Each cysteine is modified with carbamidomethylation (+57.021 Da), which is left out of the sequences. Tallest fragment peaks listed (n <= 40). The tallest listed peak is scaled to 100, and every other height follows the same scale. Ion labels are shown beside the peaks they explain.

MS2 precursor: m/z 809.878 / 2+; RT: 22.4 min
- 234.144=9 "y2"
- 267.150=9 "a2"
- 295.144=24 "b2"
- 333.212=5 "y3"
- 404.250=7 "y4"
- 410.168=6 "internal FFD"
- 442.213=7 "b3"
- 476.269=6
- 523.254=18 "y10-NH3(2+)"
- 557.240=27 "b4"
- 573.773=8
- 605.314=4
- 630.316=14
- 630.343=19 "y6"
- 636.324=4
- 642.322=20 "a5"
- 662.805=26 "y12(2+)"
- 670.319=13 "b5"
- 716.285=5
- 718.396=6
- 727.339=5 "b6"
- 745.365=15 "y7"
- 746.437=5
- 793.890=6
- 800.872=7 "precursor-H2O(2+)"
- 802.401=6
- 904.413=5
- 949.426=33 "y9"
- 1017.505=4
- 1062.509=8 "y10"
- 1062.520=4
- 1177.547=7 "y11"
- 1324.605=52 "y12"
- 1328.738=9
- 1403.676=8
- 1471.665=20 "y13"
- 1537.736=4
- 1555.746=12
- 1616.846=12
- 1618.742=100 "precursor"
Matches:
1. FFFDLGM[Oxidation]DPEAVSK, 0.99
Modified residues: oxidation on M7; Backbone bonds with an ion: 11 of 13; Protein: Glutamate--tRNA ligase (gltX, B2UN91)

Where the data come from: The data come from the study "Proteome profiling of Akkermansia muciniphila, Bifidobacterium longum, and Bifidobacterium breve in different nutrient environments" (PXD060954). Sample from Akkermansia muciniphila ATCC BAA-835. The sample: strain: ATCC BAA-835; treatment: monoculture; medium: BHI base medium; material: cell pellet; time: 24 h. The enzyme used for digestion was trypsin. The mass spectrometer was timsTOF Pro.